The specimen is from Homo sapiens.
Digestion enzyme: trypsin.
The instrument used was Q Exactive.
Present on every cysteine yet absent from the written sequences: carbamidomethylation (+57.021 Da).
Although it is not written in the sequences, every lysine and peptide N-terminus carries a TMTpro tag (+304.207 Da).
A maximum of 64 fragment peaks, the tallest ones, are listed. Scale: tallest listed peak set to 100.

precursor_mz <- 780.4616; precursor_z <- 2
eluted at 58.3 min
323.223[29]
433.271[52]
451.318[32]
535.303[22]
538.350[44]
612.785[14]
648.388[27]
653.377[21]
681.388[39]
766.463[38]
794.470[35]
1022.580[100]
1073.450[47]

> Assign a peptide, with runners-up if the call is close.
QFTILDSK 0.90

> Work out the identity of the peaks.
1022.580 (b6), 433.271 (b1), 538.350 (y2), 681.388 (b3), 766.463 (y4), 794.470 (b4), 451.318 (y1), 653.377 (y3)